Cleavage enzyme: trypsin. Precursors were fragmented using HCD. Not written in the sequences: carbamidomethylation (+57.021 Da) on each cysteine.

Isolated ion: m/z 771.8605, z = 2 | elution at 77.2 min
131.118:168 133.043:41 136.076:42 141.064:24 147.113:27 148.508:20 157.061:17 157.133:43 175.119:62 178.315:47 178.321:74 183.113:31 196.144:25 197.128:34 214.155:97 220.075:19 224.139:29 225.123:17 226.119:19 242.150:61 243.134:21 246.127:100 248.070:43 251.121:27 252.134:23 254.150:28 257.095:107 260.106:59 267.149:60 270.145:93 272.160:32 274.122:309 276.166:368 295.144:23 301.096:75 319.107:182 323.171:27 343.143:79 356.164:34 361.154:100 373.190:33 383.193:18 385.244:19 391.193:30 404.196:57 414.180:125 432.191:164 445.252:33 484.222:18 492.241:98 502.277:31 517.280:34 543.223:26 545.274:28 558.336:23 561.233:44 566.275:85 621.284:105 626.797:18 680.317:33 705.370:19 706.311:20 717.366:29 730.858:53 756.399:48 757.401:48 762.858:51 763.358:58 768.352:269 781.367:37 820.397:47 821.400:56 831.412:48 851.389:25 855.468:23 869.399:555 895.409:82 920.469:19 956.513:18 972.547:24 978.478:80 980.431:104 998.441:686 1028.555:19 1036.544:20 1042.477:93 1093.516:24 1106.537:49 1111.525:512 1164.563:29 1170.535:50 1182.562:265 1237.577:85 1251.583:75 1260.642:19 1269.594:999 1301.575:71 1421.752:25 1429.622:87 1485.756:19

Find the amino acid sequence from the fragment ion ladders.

The precursor at m/z 771.8605 with charge 2+ has a neutral mass of 1541.706 Da.

y-ion ladder, read starting at the C-terminus, from H2O plus a proton (19.018):
y1 175.119: +156.101 = R
y2 276.166: +101.047 = T
y3 391.193: +115.027 = D
y4 492.241: +101.048 = T
y5 621.284: +129.043 = E
y6 768.352: +147.068 = F
y7 869.399: +101.047 = T
y8 998.441: +129.042 = E
y9 1111.525: +113.084 = L/I
y10 1182.562: +71.037 = A
y11 1269.594: +87.032 = S
y12 1429.622: +160.028 = C(+57.02)
From the last y ion up to MH+: 113.09 = L/I

Starting from a proton (1.007), the b series reads from the N-terminus:
b2 274.122: +273.115 = a gap that could be C(+57.02) + L/I, or S + W
b3 361.154: +87.032 = S
b4 432.191: +71.037 = A
b5 545.274: +113.083 = L/I

Match = ICSALETFETDTR, mass (calc.) = 1541.703 Da. The masses do not tell L from I, so that choice is not read from the ladders.

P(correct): 99%
Annotated peaks: immonium C(cam) = 133.043 | y1 = 175.119 | internal CS-CO = 220.075 | internal LE-H2O = 225.123 | internal LE = 243.134 | a2 = 246.127 | internal CS = 248.070 | internal SAL-H2O = 254.150 | internal SAL = 272.160 | b2 = 274.122 | y2 = 276.166 | internal CSA-H2O = 301.096 | internal CSA = 319.107 | b3-H2O = 343.143 | b3 = 361.154 | y3 = 391.193 | a4 = 404.196 | b4-H2O = 414.180 | b4 = 432.191 | y4 = 492.241 | a5 = 517.280 | b5 = 545.274 | y5 = 621.284 | y12-H2O 2+ = 706.311 | prec-H2O 2+ = 762.858 | prec-H2O 2+ 13C = 763.358 | y6 = 768.352 | y7-H2O = 851.389 | y7 = 869.399 | y8-H2O = 980.431 | y8 = 998.441 | y9-H2O = 1093.516 | y9 = 1111.525 | y10 = 1182.562 | y11-H2O = 1251.583 | y11 = 1269.594 | y12 = 1429.622